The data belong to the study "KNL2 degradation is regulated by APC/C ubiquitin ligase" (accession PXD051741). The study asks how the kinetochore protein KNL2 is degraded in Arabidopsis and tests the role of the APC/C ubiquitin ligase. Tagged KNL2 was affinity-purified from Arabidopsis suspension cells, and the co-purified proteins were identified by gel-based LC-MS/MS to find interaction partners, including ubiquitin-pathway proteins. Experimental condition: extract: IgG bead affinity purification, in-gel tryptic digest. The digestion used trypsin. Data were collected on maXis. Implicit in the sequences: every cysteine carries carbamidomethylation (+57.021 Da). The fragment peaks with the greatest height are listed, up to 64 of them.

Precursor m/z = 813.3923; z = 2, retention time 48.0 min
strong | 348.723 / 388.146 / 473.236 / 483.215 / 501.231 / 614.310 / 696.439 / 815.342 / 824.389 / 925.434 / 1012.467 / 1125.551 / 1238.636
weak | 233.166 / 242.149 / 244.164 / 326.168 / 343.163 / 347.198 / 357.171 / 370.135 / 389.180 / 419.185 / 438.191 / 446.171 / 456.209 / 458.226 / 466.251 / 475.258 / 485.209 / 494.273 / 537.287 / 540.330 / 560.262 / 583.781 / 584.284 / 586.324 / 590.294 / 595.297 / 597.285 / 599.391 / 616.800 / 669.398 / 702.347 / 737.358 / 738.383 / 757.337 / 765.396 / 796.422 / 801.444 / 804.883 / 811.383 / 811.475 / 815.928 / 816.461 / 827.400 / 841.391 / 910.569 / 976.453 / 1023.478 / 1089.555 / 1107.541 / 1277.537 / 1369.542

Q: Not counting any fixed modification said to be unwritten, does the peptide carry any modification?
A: No modification to report.

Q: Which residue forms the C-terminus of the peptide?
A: Arginine [R].

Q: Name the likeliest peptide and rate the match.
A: DGSQLLSTSFDQTAR (prob. 0.99)

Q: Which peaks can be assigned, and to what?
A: y3 (347.20), y4 (475.26), y5 (590.29), y6 (737.36), y7 (824.39), y8 (925.43), y9 (1012.47), y10 (1125.55), y11 (1238.64), b4 (388.15), b5 (501.23), b6 (614.31), y10-H2O (1107.54), b4-H2O (370.14), b5-H2O (483.22), b6-NH3 (597.29), a5 (473.24), prec-NH3++ (804.88), QL internal (242.15)

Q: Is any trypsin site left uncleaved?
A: None.

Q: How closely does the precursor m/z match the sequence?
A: The m/z should be 813.3919 in theory, so the error is +0.5 ppm.

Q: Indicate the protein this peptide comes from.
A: Suppressor of mec-8 and unc-52 protein homolog 1 (SMU1, Q8W117), residues 316 to 330; number of other genes with the same peptide: 2.